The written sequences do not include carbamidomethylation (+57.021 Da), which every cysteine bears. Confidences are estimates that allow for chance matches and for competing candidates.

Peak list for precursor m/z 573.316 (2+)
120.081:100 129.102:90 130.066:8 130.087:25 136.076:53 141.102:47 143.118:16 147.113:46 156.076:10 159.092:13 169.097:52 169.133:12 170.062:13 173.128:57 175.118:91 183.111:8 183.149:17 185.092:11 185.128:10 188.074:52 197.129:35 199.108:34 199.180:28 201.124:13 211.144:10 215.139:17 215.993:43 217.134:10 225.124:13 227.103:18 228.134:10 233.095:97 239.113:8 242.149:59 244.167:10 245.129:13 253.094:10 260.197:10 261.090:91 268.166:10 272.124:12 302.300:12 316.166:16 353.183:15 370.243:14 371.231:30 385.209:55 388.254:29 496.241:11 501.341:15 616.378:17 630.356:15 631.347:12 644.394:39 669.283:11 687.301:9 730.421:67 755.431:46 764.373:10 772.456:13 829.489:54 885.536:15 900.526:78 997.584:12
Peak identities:
y1 147.113
y2 260.197
y3 388.254
y4 501.341
y5 644.394
y6 772.456
y7 885.536
b2 261.090
y1-H2O 129.102
y1-NH3 130.087
y3-H2O 370.243
y3-NH3 371.231
y6-NH3 755.431
a2 233.095
int IQE(me) 385.209
Peptide: MEIQE(me)IQLK - 60% / MELQE(me)IQLK - 30%
Mass alone cannot separate the I and L versions.

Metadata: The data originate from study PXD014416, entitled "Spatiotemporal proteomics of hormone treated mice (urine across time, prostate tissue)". Species sampled: Mus musculus. Sample details: material: prostate; treatment: untreated; time: 8 weeks. The protein sample was treated with trypsin for digestion. Instrument and fragmentation method: Q Exactive, HCD.